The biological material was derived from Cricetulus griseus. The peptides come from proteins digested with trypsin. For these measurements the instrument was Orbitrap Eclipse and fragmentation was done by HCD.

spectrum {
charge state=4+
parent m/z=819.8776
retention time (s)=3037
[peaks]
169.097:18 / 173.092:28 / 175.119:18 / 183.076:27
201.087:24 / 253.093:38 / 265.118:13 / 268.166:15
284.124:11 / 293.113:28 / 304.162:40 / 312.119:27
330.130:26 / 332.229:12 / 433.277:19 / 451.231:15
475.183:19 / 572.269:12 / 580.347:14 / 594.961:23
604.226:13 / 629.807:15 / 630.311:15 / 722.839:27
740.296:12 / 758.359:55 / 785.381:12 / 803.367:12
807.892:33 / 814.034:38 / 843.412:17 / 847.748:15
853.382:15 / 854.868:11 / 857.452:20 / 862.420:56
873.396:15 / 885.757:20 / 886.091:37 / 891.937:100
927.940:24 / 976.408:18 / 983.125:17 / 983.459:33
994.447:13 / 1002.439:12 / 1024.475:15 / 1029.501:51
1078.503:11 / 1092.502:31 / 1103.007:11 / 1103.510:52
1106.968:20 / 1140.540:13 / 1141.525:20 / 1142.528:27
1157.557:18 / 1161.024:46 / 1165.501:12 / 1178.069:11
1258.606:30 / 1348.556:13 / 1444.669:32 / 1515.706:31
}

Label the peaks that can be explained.
332.229 = y3; 433.277 = y4; 580.347 = y5; 857.452 = y7; 1029.501 = y9; 1157.557 = y10; 1258.606 = y11; 629.807 = y11^2; 1444.669 = y13; 722.839 = y13^2; 1515.706 = y14; 758.359 = y14^2; 807.892 = y15^2; 843.412 = y16^2; 891.937 = y17^2; 594.961 = y17^3; 785.381 = y22^3; 885.757 = y25^3; 983.125 = y27^3; 201.087 = b2; 330.130 = b3; 1140.540 = y10-NH3; 183.076 = b2-H2O; 312.119 = b3-H2O; 475.183 = b4-H2O; 604.226 = b5-H2O; 1348.556 = b12-H2O; 173.092 = a2; 169.097 = int PA; 265.118 = int EY-CO; 268.166 = int PAV; 293.113 = int EY; 630.311 = y11^2 isotope; 886.091 = y25^3 isotope; 983.459 = y27^3 isotope

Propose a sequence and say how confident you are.
- EAEYEDSVAKEDQPAVAGETQGDNYFTGKK (very high, 99%)
Looks chimeric with: HDGTGGQSIYGDKFEDENFNVK/3 at m/z 819.71, with 253.093 = b2; 740.296 = b8; 853.382 = b9; 994.447 = y8; 1141.525 = y9